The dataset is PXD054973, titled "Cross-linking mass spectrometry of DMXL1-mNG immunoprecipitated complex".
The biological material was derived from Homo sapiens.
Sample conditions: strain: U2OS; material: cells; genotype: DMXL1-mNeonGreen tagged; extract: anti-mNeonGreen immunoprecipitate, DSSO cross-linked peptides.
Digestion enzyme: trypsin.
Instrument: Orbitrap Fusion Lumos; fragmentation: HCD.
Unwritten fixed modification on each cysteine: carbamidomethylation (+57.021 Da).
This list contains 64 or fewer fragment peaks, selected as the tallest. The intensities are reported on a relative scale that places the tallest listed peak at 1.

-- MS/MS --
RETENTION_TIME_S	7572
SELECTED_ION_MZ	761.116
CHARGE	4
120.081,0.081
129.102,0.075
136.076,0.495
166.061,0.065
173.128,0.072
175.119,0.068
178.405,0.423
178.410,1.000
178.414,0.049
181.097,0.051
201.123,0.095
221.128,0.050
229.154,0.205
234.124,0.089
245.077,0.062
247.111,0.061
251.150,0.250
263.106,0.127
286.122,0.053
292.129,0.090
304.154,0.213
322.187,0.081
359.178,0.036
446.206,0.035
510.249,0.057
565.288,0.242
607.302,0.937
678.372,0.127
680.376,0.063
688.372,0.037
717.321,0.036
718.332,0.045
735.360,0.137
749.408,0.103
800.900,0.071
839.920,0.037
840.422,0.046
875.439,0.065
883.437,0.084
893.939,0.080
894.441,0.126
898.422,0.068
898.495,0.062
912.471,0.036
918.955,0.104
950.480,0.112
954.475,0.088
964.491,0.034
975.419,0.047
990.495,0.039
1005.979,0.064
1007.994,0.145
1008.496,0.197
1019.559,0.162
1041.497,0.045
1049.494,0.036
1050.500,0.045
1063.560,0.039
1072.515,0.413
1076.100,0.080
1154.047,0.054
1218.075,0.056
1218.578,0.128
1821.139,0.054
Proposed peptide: IHPMDGSLLVWHVDWLDEYQPGMFR
Reliability: secure, 99%
Modifications: none
Calculated mass: 3040.4364 Da
Protein match: DmX-like protein 1 (DMXL1, Q9Y485)
Observed mass: 3040.435 Da
Ions assigned: F immonium at 120.081, Y immonium at 136.076, internal SL-CO at 173.128, y1 at 175.119, internal SL at 201.123, internal DE at 245.077, b2 at 251.150, internal PGM at 286.122, internal YQ at 292.129, y5^2 at 304.154, y2 at 322.187, internal YQPG at 446.206, y4 at 510.249, y5 at 607.302, y6-NH3 at 718.332, y6 at 735.360, b14^2 at 800.900, b15^2 at 893.939, b15^2+i at 894.441, y7 at 898.422, b16^2 at 950.480, b9 at 964.491, b17^2 at 1007.994, b17^2+i at 1008.496, b10 at 1063.560, b18^2 at 1072.515, b19^2 at 1154.047, b20^2 at 1218.075, b20^2+i at 1218.578